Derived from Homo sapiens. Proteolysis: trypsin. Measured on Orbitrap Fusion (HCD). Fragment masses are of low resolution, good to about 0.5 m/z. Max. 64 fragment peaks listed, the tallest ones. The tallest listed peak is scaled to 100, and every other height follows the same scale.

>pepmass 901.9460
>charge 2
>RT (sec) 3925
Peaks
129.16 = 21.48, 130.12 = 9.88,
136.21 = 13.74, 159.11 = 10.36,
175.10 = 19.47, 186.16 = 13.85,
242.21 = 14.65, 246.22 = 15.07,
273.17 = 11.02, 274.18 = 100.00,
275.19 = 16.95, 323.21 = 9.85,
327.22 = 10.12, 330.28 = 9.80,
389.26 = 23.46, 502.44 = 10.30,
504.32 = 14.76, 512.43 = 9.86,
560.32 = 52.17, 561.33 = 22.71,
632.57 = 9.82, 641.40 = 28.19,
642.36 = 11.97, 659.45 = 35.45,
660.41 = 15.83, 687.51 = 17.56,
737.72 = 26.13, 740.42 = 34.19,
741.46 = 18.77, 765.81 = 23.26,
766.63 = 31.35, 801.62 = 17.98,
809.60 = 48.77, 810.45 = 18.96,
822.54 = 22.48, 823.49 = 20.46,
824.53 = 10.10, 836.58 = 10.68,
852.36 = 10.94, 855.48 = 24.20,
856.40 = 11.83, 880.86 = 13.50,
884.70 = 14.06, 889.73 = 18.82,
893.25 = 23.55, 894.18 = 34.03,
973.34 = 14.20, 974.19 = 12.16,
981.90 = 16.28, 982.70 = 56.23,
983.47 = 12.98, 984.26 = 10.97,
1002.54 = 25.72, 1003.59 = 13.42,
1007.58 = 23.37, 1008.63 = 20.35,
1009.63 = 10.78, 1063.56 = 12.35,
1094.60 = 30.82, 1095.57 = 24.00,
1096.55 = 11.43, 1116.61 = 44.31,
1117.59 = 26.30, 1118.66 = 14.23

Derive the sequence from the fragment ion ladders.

The 2+ precursor ion, m/z 901.9460, has neutral mass 1801.877 Da.

y ladder as read from the C-terminus, with water plus a proton (19.018) as the base:
y1 175.10: +156.08 = R
y2 274.18: +99.08 = V
y3 389.26: +115.08 = D
y4 504.32: +115.06 = D
y5 641.40: +137.08 = H
y6 740.42: +99.02 = V
y7 855.48: +115.06 = D
y8 1002.54: +147.06 = F
y9 1116.61: +114.07 = N
What remains between the final y ion and the whole peptide (MH+)? 686.27 = a gap of unknown composition

Take a proton (1.007) as the start and read the b series from the N-terminus:
b2 186.16: +185.15 = possibly A + N, or G + K/Q (order not shown)
b3 273.17: +87.01 = S
b4 330.28: +57.11 = G
b? 687.51: +357.23 = a gap of unknown composition
b? 801.62: +114.11 = N
b? 1063.56: +261.94 = possibly D + F, or D + M(+15.99), or M + M, or V + Y (order not shown)

These singly charged ions give only part of the sequence: <gap 185.15>SG<gap 357.23>NFDVHDDVR.

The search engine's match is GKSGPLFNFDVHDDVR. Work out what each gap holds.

The gap of 185.15 is GK, calculated 185.116.
The gap of 357.23 is PLF, calculated 357.205.
The whole peptide comes to 1801.875 Da, against 1801.877 measured.

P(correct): 0.99
Peaks accounted for:
  175.10 y1
  274.18 y2
  389.26 y3
  504.32 y4
  641.40 y5
  740.42 y6
  855.48 y7
  1002.54 y8
  1116.61 y9
  632.57 y10²⁺
  809.60 y14²⁺
  186.16 b2
  273.17 b3
  330.28 b4
  687.51 b7
  801.62 b8
  1063.56 b10
  512.43 a6
  659.45 a7
  893.25 prec-H2O²⁺
  642.36 y5 iso1
  741.46 y6 iso1
  856.40 y7 iso1
  1003.59 y8 iso1
  1117.59 y9 iso1